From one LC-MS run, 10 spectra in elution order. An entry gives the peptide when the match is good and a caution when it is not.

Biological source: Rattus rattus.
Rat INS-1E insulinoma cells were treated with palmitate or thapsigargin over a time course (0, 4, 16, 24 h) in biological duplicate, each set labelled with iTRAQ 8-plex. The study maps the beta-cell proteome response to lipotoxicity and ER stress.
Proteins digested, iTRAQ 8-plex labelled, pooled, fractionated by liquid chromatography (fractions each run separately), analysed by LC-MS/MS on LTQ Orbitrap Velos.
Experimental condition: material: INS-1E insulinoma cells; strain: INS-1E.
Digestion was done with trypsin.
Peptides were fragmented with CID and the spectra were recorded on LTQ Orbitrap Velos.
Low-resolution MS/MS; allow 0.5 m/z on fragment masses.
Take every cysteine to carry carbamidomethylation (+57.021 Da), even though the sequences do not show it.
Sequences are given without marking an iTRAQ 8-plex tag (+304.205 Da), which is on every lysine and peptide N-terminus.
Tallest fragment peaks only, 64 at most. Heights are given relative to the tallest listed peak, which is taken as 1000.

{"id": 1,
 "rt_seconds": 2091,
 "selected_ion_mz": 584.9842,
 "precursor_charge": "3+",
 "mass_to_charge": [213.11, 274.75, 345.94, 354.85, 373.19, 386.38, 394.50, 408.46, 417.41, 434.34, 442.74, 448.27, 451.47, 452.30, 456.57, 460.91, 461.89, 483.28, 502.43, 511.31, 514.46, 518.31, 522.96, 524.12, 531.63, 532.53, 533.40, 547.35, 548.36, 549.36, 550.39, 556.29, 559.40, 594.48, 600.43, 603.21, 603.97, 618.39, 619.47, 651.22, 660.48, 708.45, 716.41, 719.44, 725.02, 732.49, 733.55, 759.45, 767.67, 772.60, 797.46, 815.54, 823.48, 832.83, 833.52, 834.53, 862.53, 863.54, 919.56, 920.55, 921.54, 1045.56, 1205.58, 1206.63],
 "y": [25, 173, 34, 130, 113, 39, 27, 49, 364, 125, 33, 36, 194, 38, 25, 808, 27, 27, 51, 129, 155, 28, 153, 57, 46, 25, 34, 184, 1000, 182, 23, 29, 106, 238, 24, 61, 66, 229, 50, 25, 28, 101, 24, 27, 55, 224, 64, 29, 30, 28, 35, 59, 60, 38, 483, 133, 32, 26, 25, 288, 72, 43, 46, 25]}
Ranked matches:
#1 ELANTPDCPK, 0.99
Matched intensity: 78%
Peak annotations:
y_2	548.36
y_5^2	460.91
b_5	833.52
b_5^2	417.41
y_5	920.55
b_8-H2O^2	594.48
b_3	618.39
b_4	732.49
y_1	451.47
b_2	547.35
y_2 isotope	549.36
b_7-H2O^2	514.46
b_5 isotope	834.53
y_3^2	354.85
y_6^2	511.31
b_1	434.34
y_7-H2O^2	559.40
y_3	708.45
y_5 isotope	921.54
b_4 isotope	733.55
y_4	823.48
b_5-H2O	815.54
b_3 isotope	619.47
b_8	1205.58
b_7	1045.56
y_1 isotope	452.30
y_9^2	660.48
b_3-H2O	600.43

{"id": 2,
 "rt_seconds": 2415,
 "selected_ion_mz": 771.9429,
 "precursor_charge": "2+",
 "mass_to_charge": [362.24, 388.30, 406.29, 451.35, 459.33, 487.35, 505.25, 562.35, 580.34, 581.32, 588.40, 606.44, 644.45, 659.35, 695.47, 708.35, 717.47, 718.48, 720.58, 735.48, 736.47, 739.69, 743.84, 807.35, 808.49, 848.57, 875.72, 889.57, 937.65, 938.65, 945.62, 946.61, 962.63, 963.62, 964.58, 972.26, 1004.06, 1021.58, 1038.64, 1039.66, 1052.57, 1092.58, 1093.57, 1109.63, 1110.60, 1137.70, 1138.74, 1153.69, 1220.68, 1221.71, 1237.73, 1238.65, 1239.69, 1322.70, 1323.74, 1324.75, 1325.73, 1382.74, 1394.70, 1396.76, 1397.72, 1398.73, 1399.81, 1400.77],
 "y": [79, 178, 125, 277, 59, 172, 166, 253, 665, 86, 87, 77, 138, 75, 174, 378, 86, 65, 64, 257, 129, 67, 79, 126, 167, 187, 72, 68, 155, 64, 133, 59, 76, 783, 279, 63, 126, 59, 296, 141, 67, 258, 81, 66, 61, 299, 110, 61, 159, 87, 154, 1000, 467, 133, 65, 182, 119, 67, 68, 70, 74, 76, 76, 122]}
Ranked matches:
#1 TVTEIDEK, 0.99
Matched intensity: 53%
Peak annotations:
b_6	963.62
y_2	580.34
y_7	1137.70
y_6	1038.64
b_6 isotope	964.58
y_1	451.35
b_7	1092.58
b_4	735.48
y_2-H2O	562.35
b_5	848.57
y_3	695.47
b_2-H2O	487.35
y_4	808.49
b_2	505.25
y_5	937.65
y_6 isotope	1039.66
b_6-H2O	945.62
b_4 isotope	736.47
b_1	406.29
y_7 isotope	1138.74
b_3-H2O	588.40
y_2 isotope	581.32
b_4-H2O	717.47
b_7 isotope	1093.57
b_3	606.44
y_5 isotope	938.65
y_6-NH3	1021.58

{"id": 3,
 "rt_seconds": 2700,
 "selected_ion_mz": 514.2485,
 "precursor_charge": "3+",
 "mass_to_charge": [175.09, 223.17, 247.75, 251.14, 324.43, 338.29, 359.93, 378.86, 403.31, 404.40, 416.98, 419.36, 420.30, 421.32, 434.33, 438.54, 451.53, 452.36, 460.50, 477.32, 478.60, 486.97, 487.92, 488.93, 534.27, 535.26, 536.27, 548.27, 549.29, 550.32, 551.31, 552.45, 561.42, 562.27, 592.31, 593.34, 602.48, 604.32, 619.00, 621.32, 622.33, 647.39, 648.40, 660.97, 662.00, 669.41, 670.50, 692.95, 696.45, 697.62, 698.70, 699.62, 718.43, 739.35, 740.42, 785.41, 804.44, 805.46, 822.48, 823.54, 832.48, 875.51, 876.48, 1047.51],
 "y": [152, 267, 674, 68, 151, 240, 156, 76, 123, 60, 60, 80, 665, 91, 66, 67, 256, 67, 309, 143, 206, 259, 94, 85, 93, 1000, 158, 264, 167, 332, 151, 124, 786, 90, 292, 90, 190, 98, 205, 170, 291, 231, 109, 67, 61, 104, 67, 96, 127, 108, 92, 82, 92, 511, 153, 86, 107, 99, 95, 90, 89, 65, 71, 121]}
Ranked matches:
#1 DDSYFDRYR, 0.99
Matched intensity: 53%
Peak annotations:
b_2	535.26
y_8^2	561.42
y_3^2	247.75
b_1	420.30
y_5-NH3	739.35
y_6^2	460.50
y_4-NH3	592.31
b_3	622.33
y_2	338.29
b_7^2	602.48
b_2 isotope	536.27
y_5-NH3 isotope	740.42
y_1	175.09
y_3-NH3	477.32
b_6	1047.51
b_3-H2O	604.32
b_1 isotope	421.32
y_4-NH3 isotope	593.34
b_4	785.41
y_5^2	378.86

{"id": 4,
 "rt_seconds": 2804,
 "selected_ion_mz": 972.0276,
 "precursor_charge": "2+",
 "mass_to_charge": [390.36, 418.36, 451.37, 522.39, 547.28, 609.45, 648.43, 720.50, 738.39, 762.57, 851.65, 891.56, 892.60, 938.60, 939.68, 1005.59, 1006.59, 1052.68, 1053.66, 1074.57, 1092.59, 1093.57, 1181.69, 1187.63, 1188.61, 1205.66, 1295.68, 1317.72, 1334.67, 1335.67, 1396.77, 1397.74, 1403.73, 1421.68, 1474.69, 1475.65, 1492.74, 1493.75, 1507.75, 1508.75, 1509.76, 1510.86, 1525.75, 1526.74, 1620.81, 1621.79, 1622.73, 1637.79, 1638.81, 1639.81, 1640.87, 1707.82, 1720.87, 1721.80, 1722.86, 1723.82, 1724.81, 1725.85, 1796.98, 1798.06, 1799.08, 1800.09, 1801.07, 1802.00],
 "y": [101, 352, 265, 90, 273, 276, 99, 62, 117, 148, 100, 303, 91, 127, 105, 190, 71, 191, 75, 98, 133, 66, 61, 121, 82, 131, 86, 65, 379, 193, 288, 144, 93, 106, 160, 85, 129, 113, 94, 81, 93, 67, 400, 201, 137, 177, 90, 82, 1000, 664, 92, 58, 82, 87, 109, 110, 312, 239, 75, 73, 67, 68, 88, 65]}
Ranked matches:
#1 IETNENSLESAK, 0.99
Matched intensity: 60%
Peak annotations:
y_11	1525.75
b_9	1334.67
b_1	418.36
b_5	891.56
y_10	1396.77
y_3	609.45
b_2	547.28
y_1	451.37
y_11 isotope	1526.74
b_9 isotope	1335.67
y_7	1052.68
b_6	1005.59
b_11-H2O	1474.69
b_4	762.57
y_10 isotope	1397.74
b_7	1092.59
b_8	1205.66
b_11	1492.74
y_6	938.60
b_8-H2O	1187.63
y_4	738.39
b_11 isotope	1493.75
b_10	1421.68
a_1	390.36
y_5	851.65
b_3	648.43
b_7-H2O	1074.57
y_11-H2O	1507.75
b_10-H2O	1403.73
b_5 isotope	892.60
y_2	522.39
y_9	1295.68
b_11-H2O isotope	1475.65
y_7 isotope	1053.66
b_6 isotope	1006.59
b_7 isotope	1093.57
b_9-NH3	1317.72
y_4-H2O	720.50
y_8	1181.69

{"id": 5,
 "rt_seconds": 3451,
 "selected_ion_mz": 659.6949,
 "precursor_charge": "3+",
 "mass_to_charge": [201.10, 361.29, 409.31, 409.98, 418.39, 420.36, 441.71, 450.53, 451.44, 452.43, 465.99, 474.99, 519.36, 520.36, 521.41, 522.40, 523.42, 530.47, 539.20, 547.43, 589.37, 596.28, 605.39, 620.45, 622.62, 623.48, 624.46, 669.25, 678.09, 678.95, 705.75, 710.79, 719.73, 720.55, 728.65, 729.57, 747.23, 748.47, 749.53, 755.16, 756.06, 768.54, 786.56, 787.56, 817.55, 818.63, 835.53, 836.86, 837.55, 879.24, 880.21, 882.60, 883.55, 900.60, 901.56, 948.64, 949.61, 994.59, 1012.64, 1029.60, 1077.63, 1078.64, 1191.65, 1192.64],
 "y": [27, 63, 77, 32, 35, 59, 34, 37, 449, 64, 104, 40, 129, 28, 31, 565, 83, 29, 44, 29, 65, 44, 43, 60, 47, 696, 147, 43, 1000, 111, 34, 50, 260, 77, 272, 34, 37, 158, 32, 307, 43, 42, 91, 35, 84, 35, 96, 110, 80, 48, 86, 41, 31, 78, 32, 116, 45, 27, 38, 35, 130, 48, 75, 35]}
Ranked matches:
#1 DVTQSLENYTAK, 0.99
Matched intensity: 75%
Peak annotations:
b_9^2	678.09
y_3	623.48
y_2	522.40
y_1	451.44
b_11-H2O^2	755.16
b_10^2	728.65
b_4	748.47
y_3 isotope	624.46
b_7	1077.63
b_2	519.36
b_6	948.64
b_6-H2O^2	465.99
b_5	835.53
y_4	786.56
b_5-H2O	817.55
y_2 isotope	523.42
y_5	900.60
b_8	1191.65
y_1 isotope	452.43
b_3	620.45
b_1	420.36
b_7 isotope	1078.64
b_6 isotope	949.61
y_4-H2O	768.54
y_5-H2O	882.60
b_6^2	474.99
b_5-H2O isotope	818.63
y_4 isotope	787.56
y_6	1029.60
b_8 isotope	1192.64
y_5 isotope	901.56
b_4 isotope	749.53
b_2 isotope	520.36

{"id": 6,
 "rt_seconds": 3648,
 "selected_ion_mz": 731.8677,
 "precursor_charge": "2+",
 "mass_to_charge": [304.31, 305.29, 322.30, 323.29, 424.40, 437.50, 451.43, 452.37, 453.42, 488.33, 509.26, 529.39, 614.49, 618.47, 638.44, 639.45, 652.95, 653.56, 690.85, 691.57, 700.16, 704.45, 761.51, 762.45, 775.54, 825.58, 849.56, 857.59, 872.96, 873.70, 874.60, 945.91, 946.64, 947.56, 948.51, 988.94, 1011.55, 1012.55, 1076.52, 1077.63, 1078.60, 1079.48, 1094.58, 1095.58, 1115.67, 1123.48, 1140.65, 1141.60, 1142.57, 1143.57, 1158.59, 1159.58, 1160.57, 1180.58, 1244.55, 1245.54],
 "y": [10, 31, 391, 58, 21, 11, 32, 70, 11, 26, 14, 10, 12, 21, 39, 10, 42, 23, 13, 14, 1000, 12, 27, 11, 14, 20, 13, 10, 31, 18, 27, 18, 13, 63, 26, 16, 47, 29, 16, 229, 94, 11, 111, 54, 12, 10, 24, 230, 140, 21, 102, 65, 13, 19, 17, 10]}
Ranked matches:
#1 FGEM(+15.99)QLDFR, 0.99
Matched intensity: 30%
Peak annotations:
y_2	322.30
b_7	1141.60
b_7 isotope	1142.57
b_1	452.37
y_8	1011.55
b_3	638.44
y_2-NH3	305.29
y_8 isotope	1012.55
a_1	424.40
y_6	825.58
b_1 isotope	453.42
b_3 isotope	639.45

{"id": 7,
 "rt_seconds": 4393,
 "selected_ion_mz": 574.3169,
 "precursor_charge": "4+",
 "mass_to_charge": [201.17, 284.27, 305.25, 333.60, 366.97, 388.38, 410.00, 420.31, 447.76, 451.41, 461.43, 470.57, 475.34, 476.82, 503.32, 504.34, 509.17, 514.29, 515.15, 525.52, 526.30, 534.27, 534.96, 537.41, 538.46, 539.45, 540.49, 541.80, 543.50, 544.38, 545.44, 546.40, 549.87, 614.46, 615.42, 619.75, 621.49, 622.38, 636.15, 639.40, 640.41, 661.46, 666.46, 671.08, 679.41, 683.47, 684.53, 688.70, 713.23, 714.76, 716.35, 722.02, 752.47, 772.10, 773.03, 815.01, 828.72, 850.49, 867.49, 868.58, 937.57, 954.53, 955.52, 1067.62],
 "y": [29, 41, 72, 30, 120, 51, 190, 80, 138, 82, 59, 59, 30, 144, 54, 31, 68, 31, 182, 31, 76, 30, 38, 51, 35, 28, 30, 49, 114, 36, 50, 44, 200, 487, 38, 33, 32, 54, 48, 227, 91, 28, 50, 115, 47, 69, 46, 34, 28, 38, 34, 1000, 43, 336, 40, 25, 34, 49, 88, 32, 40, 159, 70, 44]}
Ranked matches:
#1 DM(+15.99)VKELSDIIHEQI, 0.65
#2 DM(+15.99)VKELSDIIHEQL, 0.35
These differ only by I and L, which have the same mass.
Peak annotations (top candidate):
b_13^3	722.02
b_5^2	614.46
b_8^2	772.10
y_5	639.40
b_4^2	549.87
y_8	954.53
b_6^2	671.08
y_5 isotope	640.41
y_7	867.49
b_1	420.31
y_4	526.30
y_8 isotope	955.52
y_5-NH3	622.38
b_3	666.46
y_7-NH3	850.49
y_9	1067.62
y_6	752.47
y_7 isotope	868.58
y_11^2	815.01

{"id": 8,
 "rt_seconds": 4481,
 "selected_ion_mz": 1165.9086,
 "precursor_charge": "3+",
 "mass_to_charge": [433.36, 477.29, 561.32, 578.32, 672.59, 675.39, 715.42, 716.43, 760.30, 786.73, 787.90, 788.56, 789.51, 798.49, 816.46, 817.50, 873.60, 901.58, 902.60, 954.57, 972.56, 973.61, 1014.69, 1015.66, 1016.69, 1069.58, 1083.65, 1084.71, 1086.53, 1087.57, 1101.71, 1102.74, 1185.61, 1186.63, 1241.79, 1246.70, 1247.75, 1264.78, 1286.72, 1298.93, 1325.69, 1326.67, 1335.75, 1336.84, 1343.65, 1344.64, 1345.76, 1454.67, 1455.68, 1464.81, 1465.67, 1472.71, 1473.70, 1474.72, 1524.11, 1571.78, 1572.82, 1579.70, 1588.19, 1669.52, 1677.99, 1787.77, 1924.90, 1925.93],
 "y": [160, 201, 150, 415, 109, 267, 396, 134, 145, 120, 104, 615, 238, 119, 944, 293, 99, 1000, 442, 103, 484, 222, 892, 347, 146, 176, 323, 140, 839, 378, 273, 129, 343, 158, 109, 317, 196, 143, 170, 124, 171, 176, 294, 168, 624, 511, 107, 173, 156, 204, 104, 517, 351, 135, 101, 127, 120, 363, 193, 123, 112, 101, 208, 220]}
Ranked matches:
#1 QQNLILSYAEDETDVEGTVNGVTHTSTGGR, 0.99
Matched intensity: 86%
Peak annotations:
b_5	901.58
y_8	816.46
b_6	1014.69
y_11	1086.53
y_14	1343.65
b_4	788.56
y_15	1472.71
y_14 isotope	1344.64
y_10	972.56
b_5 isotope	902.60
y_6	578.32
y_7	715.42
y_11 isotope	1087.57
y_15 isotope	1473.70
b_6 isotope	1015.66
y_12	1185.61
b_7-H2O	1083.65
b_8-H2O	1246.70
b_9	1335.75
y_8 isotope	817.50
b_7	1101.71
b_3	675.39
b_4 isotope	789.51
y_10 isotope	973.61
b_14 isotope	1925.93
b_14	1924.90
b_10	1464.81
y_5	477.29
y_14-NH3	1326.67
y_11-NH3	1069.58
y_14-H2O	1325.69
y_13	1286.72
b_9 isotope	1336.84
b_1	433.36
y_12 isotope	1186.63
b_2	561.32
b_8	1264.78
y_7 isotope	716.43
b_7 isotope	1102.74
y_16	1571.78
y_16^2	786.73
y_16 isotope	1572.82
y_8-H2O	798.49
y_24^2	1241.79
b_10 isotope	1465.67
y_10-H2O	954.57
y_18	1787.77
a_5	873.60

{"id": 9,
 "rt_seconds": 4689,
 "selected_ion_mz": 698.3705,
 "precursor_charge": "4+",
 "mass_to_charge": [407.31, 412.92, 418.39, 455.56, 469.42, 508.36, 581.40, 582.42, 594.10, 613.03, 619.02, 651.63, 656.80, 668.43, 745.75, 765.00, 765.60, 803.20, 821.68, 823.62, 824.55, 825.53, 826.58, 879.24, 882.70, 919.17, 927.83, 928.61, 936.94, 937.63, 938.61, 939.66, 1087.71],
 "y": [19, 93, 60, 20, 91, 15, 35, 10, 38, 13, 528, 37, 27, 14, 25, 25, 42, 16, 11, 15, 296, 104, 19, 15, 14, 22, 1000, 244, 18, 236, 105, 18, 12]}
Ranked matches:
#1 IYNEIPDINLDVPHSYSVLER, 0.99
Matched intensity: 84%
Peak annotations:
y_16^2	927.83
y_16^3	619.02
b_4	824.55
b_5	937.63
b_5 isotope	938.61
b_4 isotope	825.53
b_4^2	412.92
b_5^2	469.42
b_1	418.39
y_10^2	594.10
y_11^2	651.63
b_2	581.40
y_17^3	656.80
b_10^2	745.75
y_13^2	765.00
b_2 isotope	582.42

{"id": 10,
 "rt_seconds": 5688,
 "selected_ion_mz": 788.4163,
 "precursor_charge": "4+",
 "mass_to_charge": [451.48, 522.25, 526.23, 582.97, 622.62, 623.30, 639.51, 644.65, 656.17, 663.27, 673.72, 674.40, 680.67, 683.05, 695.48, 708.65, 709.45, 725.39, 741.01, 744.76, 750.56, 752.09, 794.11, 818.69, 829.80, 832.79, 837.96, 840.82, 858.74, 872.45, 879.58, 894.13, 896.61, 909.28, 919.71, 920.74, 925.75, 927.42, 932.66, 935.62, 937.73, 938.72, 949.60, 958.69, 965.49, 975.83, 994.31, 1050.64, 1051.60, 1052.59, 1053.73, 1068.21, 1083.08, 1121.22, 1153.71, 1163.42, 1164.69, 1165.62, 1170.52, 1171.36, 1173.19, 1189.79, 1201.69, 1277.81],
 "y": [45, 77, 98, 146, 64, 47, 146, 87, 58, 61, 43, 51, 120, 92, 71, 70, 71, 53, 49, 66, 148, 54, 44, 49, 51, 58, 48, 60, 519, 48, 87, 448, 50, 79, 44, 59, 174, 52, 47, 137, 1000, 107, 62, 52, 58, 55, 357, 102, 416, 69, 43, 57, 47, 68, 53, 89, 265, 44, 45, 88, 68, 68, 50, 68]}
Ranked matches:
#1 GFLQEGDLISAEVQAVFSDGAVSLHTR, 0.99
Matched intensity: 61%
Peak annotations:
y_18^2	937.73
y_16^2	858.74
y_17^2	894.13
b_7	1051.60
y_19^2	994.31
b_8	1164.69
b_4	750.56
b_8^2	582.97
b_9^2	639.51
y_13^2	680.67
y_20^2	1050.64
y_4 or b_7^2	526.23
b_10^2	683.05
b_5	879.58
y_6-NH3	695.48
b_7 isotope	1052.59
y_11	1189.79
b_9	1277.81
b_14^2	896.61
b_8 isotope	1165.62
y_15^2	794.11